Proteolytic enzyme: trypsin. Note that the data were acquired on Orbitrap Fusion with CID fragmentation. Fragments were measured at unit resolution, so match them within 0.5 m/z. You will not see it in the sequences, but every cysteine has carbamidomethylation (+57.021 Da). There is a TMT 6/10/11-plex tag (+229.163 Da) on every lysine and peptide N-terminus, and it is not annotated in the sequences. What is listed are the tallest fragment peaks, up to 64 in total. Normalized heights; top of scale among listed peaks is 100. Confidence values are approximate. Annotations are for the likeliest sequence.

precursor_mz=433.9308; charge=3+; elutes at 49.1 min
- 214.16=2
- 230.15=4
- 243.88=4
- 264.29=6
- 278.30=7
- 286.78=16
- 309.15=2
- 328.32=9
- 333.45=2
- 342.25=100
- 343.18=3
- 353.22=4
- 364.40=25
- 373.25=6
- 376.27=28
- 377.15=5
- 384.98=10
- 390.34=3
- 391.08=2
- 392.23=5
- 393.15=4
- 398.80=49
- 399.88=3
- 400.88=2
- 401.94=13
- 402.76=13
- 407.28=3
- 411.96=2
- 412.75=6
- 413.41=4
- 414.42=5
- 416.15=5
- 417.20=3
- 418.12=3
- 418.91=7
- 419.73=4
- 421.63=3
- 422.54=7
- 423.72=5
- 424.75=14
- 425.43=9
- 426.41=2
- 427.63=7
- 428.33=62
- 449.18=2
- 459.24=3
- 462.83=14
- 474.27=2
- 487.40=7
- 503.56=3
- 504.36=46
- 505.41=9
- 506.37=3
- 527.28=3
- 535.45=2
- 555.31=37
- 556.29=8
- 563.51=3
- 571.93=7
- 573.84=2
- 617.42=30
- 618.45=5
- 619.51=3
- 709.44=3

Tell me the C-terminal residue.
K (lysine).

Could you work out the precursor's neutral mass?
(m/z − 1.00728) × 3 = 1298.771 Da.

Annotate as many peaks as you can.
| m/z | ion |
|---|---|
| 376.27 | y1 +K |
| 504.36 | y2 +Q |
| 617.42 | y3 +L |
| 555.31 | b3 +TSH |
| 342.25 | b4^2+ +Q |
| 398.80 | b5^2+ +L |
| 462.83 | b6^2+ +Q |
| 428.33 | parent-H2O^3+ |
| 377.15 | y1 M+1 |
| 505.41 | y2 M+1 |
| 556.29 | b3 M+1 |
| 618.45 | y3 M+1 |

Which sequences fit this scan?
#1 TSHQLQK, probability 0.95

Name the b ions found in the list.
b3, b4, b5 and b6.

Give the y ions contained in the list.
y1, y2 and y3.

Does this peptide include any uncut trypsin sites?
No missed sites.

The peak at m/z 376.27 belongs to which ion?
mz=376.27; ion=y1; description=the last residue (K), charge 1+